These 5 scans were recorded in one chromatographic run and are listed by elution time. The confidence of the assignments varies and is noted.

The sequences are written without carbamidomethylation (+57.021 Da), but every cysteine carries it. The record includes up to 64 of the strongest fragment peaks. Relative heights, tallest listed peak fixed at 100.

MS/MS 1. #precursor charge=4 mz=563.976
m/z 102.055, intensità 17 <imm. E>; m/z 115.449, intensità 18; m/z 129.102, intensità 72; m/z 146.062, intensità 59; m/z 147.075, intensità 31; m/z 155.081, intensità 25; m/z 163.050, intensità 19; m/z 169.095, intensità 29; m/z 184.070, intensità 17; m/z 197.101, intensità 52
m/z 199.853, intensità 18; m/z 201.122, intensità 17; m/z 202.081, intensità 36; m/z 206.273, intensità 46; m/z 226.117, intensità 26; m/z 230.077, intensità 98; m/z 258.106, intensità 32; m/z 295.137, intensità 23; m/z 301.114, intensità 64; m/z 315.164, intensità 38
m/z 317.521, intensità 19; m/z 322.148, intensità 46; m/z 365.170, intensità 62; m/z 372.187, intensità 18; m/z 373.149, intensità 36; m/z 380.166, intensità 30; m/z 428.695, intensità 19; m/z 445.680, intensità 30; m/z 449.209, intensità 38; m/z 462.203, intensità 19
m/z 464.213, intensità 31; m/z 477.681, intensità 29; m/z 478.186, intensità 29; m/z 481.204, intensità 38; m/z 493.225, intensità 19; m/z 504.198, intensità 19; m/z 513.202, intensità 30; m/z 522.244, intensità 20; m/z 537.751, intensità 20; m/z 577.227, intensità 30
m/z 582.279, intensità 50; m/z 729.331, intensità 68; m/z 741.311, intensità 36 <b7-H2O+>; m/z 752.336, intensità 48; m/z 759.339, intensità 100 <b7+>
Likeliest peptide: CVGAELEYDSEHSDWHGFD
Probability: 0.60
Other possibilities: none

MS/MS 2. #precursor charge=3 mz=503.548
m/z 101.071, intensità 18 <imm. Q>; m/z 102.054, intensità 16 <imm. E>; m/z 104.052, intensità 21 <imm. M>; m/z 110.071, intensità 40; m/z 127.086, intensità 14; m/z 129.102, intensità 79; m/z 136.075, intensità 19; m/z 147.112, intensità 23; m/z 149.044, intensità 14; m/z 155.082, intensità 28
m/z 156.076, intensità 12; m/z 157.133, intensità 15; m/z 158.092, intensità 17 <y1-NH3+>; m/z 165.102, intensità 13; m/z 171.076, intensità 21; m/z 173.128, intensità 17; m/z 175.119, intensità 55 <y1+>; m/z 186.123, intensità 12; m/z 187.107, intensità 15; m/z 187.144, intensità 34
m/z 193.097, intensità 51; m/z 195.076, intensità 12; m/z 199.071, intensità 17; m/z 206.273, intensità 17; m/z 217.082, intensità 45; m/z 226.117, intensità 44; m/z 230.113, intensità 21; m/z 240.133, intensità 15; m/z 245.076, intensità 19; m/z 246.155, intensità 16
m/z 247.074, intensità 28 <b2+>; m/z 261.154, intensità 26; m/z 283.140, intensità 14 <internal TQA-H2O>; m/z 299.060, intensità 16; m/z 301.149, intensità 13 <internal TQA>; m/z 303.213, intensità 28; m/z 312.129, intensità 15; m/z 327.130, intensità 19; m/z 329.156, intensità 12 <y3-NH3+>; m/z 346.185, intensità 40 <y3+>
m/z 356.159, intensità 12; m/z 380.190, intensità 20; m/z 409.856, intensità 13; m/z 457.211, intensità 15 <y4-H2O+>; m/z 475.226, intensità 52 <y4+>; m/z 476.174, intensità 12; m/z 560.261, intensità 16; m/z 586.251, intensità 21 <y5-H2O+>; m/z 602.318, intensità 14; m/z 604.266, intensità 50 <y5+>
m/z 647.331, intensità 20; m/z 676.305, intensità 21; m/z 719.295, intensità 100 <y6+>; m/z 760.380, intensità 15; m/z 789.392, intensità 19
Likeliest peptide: MDTQAGSVDEENGR
Probability: 0.99
Other possibilities: none
Formula: C57H93N19O27S
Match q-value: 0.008
Species: Homo sapiens
Order taken from the database: M1-D2, T3-V8, N12-G13

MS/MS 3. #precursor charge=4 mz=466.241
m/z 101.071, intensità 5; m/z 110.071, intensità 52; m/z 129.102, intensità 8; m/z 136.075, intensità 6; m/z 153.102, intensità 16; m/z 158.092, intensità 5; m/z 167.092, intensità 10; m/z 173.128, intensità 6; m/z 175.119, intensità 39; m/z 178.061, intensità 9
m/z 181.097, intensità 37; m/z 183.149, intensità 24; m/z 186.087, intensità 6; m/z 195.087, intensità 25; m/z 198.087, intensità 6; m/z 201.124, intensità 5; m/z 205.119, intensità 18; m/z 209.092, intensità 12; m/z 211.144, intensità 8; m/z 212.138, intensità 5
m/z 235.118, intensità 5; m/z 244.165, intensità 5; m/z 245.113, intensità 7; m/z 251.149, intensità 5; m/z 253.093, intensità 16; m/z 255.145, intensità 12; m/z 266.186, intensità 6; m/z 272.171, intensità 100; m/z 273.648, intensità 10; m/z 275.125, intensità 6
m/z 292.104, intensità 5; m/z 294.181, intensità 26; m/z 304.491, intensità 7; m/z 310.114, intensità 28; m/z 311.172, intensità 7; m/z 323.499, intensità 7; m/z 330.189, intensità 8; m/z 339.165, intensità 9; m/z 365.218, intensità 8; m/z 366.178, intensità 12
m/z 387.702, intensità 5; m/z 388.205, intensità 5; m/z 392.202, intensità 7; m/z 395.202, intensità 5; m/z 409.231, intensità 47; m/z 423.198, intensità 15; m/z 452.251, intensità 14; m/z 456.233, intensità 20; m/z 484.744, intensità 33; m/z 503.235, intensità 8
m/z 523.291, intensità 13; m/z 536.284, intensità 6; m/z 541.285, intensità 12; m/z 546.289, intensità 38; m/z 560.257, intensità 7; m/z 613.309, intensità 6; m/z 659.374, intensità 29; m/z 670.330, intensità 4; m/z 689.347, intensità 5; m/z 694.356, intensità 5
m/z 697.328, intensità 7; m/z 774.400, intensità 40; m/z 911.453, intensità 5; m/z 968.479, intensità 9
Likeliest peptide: none found

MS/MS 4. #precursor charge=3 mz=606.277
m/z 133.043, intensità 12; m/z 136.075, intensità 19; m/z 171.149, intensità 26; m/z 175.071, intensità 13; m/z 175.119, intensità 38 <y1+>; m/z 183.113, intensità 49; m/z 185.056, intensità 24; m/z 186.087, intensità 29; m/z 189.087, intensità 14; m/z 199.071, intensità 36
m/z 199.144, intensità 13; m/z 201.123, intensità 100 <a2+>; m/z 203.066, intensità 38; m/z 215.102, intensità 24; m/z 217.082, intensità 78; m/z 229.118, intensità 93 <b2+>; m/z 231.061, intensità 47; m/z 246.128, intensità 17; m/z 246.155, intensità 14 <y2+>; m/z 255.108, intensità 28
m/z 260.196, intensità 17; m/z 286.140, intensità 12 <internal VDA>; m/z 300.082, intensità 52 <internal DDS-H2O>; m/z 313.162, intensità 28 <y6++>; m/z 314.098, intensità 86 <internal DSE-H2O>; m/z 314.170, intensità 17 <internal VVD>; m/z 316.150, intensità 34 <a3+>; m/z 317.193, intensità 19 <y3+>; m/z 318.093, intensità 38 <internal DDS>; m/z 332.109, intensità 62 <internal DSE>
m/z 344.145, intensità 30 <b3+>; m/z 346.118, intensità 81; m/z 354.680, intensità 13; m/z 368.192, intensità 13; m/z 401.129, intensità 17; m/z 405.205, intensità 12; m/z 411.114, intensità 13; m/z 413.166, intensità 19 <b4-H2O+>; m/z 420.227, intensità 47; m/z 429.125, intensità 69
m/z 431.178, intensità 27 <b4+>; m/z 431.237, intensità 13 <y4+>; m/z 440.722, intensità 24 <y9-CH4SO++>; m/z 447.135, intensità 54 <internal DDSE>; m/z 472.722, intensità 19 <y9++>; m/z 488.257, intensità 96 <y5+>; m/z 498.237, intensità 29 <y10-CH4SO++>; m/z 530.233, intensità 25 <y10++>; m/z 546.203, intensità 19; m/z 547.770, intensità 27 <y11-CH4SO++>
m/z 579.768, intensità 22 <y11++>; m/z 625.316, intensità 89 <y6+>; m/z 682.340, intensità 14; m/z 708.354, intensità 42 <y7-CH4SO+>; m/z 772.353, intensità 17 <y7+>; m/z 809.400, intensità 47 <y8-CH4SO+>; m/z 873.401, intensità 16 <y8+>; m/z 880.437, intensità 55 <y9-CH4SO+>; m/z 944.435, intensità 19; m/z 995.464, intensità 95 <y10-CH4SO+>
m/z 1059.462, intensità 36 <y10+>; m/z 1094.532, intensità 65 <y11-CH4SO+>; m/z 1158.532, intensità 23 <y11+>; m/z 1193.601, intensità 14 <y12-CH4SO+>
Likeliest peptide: IDDSEVVDATM(+15.99)HGNAAR
Probability: 0.99
Other possibilities: none
Formula: C72H117N23O30S
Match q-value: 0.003
Species: Homo sapiens
Order taken from the database: I1-D2, E5-V6

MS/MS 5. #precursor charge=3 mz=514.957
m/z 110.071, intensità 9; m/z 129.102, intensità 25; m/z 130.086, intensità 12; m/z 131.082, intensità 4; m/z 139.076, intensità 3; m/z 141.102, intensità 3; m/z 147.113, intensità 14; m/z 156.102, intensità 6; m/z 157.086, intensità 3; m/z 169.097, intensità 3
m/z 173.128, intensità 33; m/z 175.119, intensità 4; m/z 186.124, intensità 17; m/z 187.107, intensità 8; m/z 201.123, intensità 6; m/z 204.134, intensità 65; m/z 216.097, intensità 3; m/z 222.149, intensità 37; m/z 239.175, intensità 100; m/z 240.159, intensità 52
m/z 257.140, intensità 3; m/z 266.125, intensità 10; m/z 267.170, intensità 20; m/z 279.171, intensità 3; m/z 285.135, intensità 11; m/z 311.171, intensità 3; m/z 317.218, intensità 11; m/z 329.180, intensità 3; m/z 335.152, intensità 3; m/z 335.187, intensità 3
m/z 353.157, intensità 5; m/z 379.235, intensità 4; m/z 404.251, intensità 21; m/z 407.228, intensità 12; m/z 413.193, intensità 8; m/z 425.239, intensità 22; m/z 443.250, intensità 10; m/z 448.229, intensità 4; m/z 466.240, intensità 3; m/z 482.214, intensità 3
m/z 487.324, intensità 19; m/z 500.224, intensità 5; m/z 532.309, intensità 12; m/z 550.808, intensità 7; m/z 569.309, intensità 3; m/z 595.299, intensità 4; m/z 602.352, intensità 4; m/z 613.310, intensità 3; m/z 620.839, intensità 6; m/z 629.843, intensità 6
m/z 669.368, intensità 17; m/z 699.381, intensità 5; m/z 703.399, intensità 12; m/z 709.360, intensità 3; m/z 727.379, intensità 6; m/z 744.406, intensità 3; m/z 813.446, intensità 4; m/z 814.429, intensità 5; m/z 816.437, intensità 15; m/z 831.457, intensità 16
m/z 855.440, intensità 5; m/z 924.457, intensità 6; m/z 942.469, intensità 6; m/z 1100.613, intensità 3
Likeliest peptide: unknown

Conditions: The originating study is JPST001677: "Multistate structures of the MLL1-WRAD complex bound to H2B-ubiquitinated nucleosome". Material from Homo sapiens was analysed. The study models the human MLL1-WRAD methyltransferase complex (MLL1, WDR5, RbBp5, Ash2L, DPY-30) bound to nucleosomes carrying monoubiquitinated histone H2B, combining cryo-electron microscopy with crosslinking mass spectrometry. The crosslinking runs give distance restraints for parts of Ash2L and the DPY30 dimer that were not resolved in earlier structures. Digestion: trypsin. Acquisition was done on LTQ Orbitrap Elite.